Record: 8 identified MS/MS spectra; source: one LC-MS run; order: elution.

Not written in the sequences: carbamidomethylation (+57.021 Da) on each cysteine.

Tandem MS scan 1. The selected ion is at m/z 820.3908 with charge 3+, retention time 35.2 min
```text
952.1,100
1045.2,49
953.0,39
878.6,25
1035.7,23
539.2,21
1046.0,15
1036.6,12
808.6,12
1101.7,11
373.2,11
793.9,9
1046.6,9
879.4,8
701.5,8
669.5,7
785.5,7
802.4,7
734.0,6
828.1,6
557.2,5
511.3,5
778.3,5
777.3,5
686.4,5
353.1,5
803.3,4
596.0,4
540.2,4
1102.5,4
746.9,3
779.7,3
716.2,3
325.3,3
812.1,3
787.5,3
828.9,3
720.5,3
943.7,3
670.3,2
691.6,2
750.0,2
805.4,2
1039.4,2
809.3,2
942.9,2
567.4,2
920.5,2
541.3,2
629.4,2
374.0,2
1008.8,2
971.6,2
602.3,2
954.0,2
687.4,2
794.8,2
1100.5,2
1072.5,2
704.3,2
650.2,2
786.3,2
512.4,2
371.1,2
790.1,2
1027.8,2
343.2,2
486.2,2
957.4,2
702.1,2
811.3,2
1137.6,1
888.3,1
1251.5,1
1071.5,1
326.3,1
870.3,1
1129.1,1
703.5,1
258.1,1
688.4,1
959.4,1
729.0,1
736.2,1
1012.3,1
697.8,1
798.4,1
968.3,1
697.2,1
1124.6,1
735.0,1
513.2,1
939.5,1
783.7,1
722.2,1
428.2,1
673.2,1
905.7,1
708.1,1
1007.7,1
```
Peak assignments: y16++ (952.1) | y17++ (1045.2) | y15++ (878.6) | b5-H2O+ (539.2) | b14++ (808.6) | y18++ (1101.7) | y11++ (669.5) | y12++ (734.0) | y14++ (828.1) | b5+ (557.2) | b6-H2O+ (686.4) | b4-H2O+ (353.1) | y10++ (596.0) | b5-H2O+ M+1 (540.2) | b7+ (805.4) | y9++ (567.4) | b6-H2O+ M+1 (687.4)
Proposed peptide: EGALWFTTSEFGCEKDDVLVR - almost certain
Modified residues: only the fixed ones
Molecular formula: C109H163N27O36S
Calculated mass: 2458.1475 Da
Share of listed intensity explained: 48%
Protein: Arginine--tRNA ligase (argS, A0ABT5USR9)
Position in protein: 298-318
Protein's organism: Eubacterium limosum

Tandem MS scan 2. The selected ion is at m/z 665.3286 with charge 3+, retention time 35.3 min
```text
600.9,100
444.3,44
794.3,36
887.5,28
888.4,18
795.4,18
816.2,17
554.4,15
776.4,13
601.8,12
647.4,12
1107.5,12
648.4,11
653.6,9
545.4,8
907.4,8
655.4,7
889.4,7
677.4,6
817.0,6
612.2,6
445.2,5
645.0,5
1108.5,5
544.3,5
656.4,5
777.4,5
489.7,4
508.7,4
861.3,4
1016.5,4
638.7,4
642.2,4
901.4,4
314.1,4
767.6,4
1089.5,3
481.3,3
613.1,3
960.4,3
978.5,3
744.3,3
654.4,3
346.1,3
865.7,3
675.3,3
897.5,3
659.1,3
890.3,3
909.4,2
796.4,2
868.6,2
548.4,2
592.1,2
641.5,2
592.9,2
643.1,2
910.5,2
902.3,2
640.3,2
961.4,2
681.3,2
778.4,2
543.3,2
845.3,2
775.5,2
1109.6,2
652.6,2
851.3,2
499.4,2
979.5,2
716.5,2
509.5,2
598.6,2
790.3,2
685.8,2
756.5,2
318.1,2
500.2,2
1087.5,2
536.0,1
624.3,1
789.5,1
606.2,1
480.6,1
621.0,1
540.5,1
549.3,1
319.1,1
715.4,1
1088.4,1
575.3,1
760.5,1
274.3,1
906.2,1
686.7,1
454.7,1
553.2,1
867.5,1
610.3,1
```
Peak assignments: y10++ (600.9) | y7++ (444.3) | b7+ (794.3) | y7+ (887.5) | y7+ M+1 (888.4) | b7+ M+1 (795.4) | y14++ (816.2) | b10++ (554.4) | b7-H2O+ (776.4) | b10+ (1107.5) | b10-H2O++ (545.4) | b8+ (907.4) | b10+ M+1 (1108.5) | y9++ (544.3) | b7-H2O+ M+1 (777.4) | b9++ (489.7) | y8++ (508.7) | y8+ (1016.5) | b10-H2O+ (1089.5) | b9-H2O+ (960.4) | b9+ (978.5) | b3-H2O+ (346.1) | y15++ (897.5) | y4+ (548.4) | b9-H2O+ M+1 (961.4) | b9+ M+1 (979.5)
Proposed peptide: EAYPYGLLAEPLENCVR - almost certain
Modified residues: only the fixed ones
Molecular formula: C89H136N22O28S
Calculated mass: 1992.9615 Da
Share of listed intensity explained: 63%

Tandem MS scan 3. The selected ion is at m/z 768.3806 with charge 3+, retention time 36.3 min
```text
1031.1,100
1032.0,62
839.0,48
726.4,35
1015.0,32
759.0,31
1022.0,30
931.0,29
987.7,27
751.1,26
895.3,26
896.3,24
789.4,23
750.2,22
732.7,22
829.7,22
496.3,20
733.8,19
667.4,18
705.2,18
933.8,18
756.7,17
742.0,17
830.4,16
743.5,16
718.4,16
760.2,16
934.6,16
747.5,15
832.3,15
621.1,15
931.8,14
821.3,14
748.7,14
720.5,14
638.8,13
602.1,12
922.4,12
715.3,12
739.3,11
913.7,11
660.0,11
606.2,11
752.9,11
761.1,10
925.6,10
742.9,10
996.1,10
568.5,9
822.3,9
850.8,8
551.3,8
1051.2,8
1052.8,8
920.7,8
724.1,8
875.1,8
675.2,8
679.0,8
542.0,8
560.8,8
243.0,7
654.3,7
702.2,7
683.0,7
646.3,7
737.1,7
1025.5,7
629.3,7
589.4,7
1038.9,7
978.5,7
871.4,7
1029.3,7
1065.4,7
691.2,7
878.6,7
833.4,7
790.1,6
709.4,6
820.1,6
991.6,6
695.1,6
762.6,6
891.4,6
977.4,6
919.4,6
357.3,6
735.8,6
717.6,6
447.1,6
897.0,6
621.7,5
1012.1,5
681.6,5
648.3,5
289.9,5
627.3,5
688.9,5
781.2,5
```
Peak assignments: y18++ (1031.1) | y14++ (839.0) | b7+ (726.4) | y16++ (931.0) | y17++ (987.7) | y15++ (895.3) | y13++ (789.4) | b5-H2O+ (496.3) | y11++ (667.4) | b13++ (742.0) | y7+ or b15++ (821.3) | y10++ (602.1) | b10++ (551.3) | b2+ (243.0) | y5-NH3+ (646.3) | y9+ (1065.4) | y8-NH3+ (919.4) | b6+ (627.3)
Proposed peptide: LESLAIVDEMHEDGTIIFRD - almost certain
Modified residues: none
Molecular formula: C100H159N25O35S
Calculated mass: 2302.1151 Da
Share of listed intensity explained: 30%
Protein: Xanthine phosphoribosyltransferase (xpt, A0AAC9QV49)
Position in protein: 173-192
Protein's organism: Eubacterium limosum

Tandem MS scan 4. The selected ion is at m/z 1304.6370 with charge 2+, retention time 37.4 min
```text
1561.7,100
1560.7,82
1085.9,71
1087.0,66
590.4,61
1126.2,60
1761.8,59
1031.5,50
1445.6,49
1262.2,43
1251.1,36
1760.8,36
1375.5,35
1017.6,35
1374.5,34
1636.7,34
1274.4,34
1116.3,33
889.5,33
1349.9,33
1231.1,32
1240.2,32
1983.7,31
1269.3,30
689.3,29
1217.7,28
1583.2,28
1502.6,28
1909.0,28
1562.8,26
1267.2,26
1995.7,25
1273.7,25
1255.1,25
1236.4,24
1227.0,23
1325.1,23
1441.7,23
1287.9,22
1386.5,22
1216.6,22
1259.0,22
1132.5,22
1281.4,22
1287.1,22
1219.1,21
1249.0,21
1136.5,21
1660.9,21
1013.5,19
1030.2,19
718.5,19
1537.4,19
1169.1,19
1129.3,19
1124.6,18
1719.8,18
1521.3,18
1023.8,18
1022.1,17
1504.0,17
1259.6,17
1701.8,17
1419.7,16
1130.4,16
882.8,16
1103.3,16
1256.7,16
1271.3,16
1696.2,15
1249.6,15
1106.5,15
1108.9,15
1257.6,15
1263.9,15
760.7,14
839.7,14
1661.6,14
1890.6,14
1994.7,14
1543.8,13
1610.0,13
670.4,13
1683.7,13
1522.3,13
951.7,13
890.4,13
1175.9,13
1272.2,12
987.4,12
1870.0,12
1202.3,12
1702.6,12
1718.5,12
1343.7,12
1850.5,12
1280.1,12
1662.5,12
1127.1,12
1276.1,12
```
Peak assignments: y14+ (1560.7) | y5+ (590.4) | b10-NH3+ (1031.5) | y13+ (1445.6) | y16+ (1760.8) | y12+ M+1 (1375.5) | y9+ (1017.6) | y12+ (1374.5) | y8+ (889.5) | y6+ (689.3) | b12-H2O+ (1216.6) | y21++ (1169.1) | b16+ (1719.8) | y11+ (1259.6) | b16-H2O+ (1701.8) | y18+ (1994.7) | y8+ M+1 (890.4)
Proposed peptide: TAVNDISFTVDADELQEAVEVSQK - almost certain
Modified residues: none
Molecular formula: C111H178N28O44
Calculated mass: 2607.2552 Da
Share of listed intensity explained: 23%

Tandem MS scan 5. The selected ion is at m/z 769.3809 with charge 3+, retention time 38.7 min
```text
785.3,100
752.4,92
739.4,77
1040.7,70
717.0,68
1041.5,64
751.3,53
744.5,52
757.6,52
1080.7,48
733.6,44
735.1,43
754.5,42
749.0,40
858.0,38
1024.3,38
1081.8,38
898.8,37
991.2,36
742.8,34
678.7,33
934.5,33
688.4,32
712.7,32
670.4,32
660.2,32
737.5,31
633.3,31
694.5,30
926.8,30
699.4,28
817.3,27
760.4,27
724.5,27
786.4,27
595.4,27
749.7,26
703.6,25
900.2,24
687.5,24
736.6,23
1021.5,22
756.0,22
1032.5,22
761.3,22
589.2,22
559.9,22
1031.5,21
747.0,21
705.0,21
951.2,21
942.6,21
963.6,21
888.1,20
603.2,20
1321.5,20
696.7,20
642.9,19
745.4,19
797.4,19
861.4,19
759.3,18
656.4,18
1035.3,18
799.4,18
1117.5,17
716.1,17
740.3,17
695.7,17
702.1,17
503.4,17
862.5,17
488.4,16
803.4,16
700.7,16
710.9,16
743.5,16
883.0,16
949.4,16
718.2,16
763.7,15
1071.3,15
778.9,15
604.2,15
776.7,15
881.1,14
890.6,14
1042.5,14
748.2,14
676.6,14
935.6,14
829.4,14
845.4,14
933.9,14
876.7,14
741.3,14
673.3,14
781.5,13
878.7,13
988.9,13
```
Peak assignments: y6+ (785.3) | y17++ (1040.7) | b18++ (1080.7) | b17++ (1024.3) | y16++ (991.2) | y5+ (670.4) | y11++ (660.2) | b10++ (633.3) | y6+ M+1 (786.4) | y10++ (595.4) | b12++ (705.0) | b16++ (942.6) | b9+ (1117.5) | prec-H2O+++ (763.7)
Proposed peptide: LLVEEFEKEFGSLDCSYIK - almost certain
Modified residues: only the fixed ones
Molecular formula: C105H160N22O34S
Calculated mass: 2305.1188 Da
Share of listed intensity explained: 19%

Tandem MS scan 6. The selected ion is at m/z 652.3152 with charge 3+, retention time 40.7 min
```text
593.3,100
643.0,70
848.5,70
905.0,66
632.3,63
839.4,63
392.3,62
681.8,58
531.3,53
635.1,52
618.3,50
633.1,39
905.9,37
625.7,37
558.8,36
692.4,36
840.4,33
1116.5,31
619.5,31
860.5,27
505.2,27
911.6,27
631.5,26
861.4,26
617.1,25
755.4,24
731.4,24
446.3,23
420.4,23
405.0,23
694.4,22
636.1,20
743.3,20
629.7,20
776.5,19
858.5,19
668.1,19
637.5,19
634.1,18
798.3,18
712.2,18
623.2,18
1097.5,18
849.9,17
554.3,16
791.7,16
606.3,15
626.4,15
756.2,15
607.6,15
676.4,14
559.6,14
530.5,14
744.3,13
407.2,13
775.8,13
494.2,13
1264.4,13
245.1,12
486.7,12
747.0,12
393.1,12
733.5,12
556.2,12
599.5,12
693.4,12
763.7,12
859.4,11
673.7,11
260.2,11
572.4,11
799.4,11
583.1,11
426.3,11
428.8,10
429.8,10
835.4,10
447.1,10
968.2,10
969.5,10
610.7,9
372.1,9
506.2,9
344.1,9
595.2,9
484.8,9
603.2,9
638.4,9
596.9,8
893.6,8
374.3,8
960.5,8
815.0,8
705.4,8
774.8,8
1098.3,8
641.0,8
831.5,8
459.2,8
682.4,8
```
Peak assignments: y5+ (593.3) | b14++ (848.5) | b15++ (905.0) | b10++ (632.3) | y7+ (839.4) | b11++ (681.8) | b9++ (558.8) | y6+ (692.4) | y7+ M+1 (840.4) | b9+ (1116.5) | b12++ (755.4) | y4+ (446.3) | b3+ (405.0) | b6+ (743.3) | b7+ (858.5) | y9+ (1097.5) | y13++ (775.8) | b8++ (494.2) | y6+ M+1 (693.4) | b7+ M+1 (859.4) | y2+ (260.2) | y8++ (484.8)
Proposed peptide: MCIPQIDEEFVFDALK - almost certain
Modified residues: only the fixed ones
Molecular formula: C88H135N19O27S2
Calculated mass: 1953.9216 Da
Share of listed intensity explained: 35%

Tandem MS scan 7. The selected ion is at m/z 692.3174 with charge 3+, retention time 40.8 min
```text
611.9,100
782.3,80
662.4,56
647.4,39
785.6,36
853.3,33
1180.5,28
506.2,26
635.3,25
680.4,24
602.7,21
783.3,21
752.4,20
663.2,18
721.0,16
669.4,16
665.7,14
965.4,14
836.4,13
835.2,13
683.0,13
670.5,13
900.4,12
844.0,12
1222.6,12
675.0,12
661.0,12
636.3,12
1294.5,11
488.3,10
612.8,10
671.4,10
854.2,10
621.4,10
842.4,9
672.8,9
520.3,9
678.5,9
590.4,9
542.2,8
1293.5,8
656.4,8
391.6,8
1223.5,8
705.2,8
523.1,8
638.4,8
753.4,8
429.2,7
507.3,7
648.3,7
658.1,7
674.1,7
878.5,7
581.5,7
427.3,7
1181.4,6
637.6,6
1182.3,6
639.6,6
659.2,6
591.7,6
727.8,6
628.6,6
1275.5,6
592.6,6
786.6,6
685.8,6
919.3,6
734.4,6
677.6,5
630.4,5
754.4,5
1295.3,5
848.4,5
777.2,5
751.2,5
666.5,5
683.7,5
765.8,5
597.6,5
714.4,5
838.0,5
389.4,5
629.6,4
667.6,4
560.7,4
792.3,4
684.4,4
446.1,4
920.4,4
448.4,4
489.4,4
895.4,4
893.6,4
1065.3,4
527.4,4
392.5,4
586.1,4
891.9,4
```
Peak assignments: y10++ (611.9) | y6+ (782.3) | y11++ (662.4) | b12++ (647.4) | y13++ (785.6) | b8+ (853.3) | b11+ (1180.5) | b5+ (506.2) | y5+ (635.3) | y6+ M+1 (783.3) | b7+ (752.4) | b13++ (721.0) | b17++ (965.4) | b16++ (900.4) | b15++ (844.0) | y10+ (1222.6) | y5+ M+1 (636.3) | b5-H2O+ (488.3) | b8+ M+1 (854.2) | b6+ (621.4) | y4+ (520.3) | b12+ (1293.5) | y10+ M+1 (1223.5) | b7+ M+1 (753.4) | b5+ M+1 (507.3) | b11+ M+1 (1181.4) | y12++ (727.8) | b12-H2O+ (1275.5) | b5-H2O+ M+1 (489.4) | y7+ (895.4)
Proposed peptide: YGTALDMTPDDLFDMIEK - almost certain
Modified residues: none
Molecular formula: C91H139N19O32S2
Calculated mass: 2073.9275 Da
Share of listed intensity explained: 55%

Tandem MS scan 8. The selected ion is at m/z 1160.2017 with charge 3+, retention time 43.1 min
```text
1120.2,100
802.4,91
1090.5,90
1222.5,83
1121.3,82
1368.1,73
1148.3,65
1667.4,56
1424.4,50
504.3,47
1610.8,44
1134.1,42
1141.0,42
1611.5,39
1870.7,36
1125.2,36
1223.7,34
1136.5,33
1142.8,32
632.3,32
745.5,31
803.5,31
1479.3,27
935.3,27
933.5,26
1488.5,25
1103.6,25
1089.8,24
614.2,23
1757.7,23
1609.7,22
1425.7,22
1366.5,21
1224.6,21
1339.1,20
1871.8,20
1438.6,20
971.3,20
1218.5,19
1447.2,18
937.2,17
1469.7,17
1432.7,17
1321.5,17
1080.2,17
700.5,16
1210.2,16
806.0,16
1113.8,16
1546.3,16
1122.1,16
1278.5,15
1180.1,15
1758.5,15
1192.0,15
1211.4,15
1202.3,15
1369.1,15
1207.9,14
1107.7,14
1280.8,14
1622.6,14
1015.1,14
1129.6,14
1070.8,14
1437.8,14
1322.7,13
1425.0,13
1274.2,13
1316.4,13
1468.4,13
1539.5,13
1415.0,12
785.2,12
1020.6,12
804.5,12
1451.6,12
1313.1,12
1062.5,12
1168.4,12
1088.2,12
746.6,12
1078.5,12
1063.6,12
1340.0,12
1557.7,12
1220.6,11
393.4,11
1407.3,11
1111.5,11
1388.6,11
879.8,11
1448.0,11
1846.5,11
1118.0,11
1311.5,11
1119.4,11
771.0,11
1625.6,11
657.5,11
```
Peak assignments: b21-H2O++ (1120.2) | y7+ (802.4) | y10+ (1222.5) | b26++ (1424.4) | y4+ (504.3) | b17+ (1870.7) | y10+ M+1 (1223.7) | y5+ (632.3) | y6+ (745.5) | y7+ M+1 (803.5) | b27-H2O++ (1479.3) | y16++ (935.3) | y8+ (933.5) | b27++ (1488.5) | y5-H2O+ (614.2) | b16+ (1757.7) | b24++ (1339.1) | b17+ M+1 (1871.8) | b11+ (1218.5) | y11+ (1321.5) | b7+ (700.5) | b15++ (806.0) | b16+ M+1 (1758.5) | y11+ M+1 (1322.7) | b13+ (1468.4) | y9+ (1062.5) | y6+ M+1 (746.6) | y29++ (1625.6)
Proposed peptide: DLGSTILCCTPSYAAFLGETVCEMGLQDEIK - almost certain
Modified residues: only the fixed ones
Molecular formula: C148H236N36O52S4
Calculated mass: 3477.5812 Da
Share of listed intensity explained: 37%
Protein: Phenylacetate-coenzyme A ligase (B2M23_11515, A0AAC9W3Q2)
Position in protein: 174-204
Protein's organism: Eubacterium limosum

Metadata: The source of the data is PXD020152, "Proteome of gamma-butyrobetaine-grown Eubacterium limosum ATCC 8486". Sample organism: Eubacterium limosum. Recorded for this sample: strain: ATCC 8486; genome: CP019962.1; material: cells; treatment: gamma-butyrobetaine as growth substrate; dose: 50 mM; medium: defined anaerobic low salt medium. Proteolysis was carried out with trypsin. Tandem mass spectra were obtained on Orbitrap Fusion. Low-resolution MS/MS; allow 0.5 m/z on fragment masses.